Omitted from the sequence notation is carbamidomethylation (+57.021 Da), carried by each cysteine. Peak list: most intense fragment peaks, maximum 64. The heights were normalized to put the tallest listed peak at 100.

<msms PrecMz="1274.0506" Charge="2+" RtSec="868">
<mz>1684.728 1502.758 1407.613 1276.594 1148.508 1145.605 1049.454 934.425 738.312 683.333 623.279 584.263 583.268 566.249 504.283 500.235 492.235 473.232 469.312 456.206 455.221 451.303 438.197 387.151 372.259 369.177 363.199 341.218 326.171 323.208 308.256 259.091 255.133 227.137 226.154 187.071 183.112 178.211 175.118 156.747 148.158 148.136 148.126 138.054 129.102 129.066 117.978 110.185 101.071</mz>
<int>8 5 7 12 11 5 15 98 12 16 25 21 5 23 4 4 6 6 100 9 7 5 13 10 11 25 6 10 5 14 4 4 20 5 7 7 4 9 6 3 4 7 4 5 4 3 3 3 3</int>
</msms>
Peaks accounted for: 175.118 y1+ +R | 363.199 y3+ +ST | 492.235 y4+ +E | 623.279 y5+ +M | 738.312 y6+ +D | 934.425 y8+ +PV | 1049.454 y9+ +D | 1148.508 y10+ +V | 1276.594 y11+ +Q | 1407.613 y12+ +M | 1684.728 y14+ +YN | 129.066 b2+ +AG | 387.151 b4+ +EE | 500.235 b5+ +L | 583.268 b6-H2O+ | 101.071 a2+
Leading candidate: AGEELTFDYNMQVDPVDMESTR - confident, 99%
Elemental formula: C107H163N27O41S2; Calculated monoisotopic mass: 2546.0941 Da; Precursor error: -2.9 ppm; Intensity explained: 38%; Observed mass: 2546.087 Da; Order not shown by the fragments: A1-G2, T6-D8, Y9-N10, P15-V16, S20-T21

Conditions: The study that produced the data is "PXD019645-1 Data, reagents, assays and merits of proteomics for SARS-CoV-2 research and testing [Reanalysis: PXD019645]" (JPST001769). Protease: trypsin. The instrument was Orbitrap Fusion Lumos.